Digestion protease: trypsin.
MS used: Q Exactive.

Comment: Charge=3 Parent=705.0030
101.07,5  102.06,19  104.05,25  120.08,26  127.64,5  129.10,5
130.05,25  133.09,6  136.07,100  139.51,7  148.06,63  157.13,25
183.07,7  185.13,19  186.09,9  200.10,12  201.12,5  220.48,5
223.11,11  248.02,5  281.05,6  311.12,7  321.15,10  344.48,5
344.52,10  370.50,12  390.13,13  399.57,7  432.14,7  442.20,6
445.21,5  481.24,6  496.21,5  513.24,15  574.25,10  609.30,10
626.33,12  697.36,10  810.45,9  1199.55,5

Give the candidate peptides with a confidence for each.
AQQNAIALMEEIAANFSYE 99%

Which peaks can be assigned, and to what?
imm(Q) 101.07 | imm(E) 102.06 | imm(M) 104.05 | imm(F) 120.08 | y_1-H2O 130.05 | imm(Y) 136.07 | y_1 148.06 | int. AI-CO 157.13 | b_2-NH3 183.07 | int. AI 185.13 | int. NA 186.09 | b_2 200.10 | y_2 311.12 | int. MEE 390.13 | b_4 442.20 | int. ALME 445.21 | b_5-NH3 496.21 | b_5 513.24 | b_6-NH3 609.30 | b_6 626.33 | b_7 697.36 | b_8 810.45

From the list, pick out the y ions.
y1 and y2.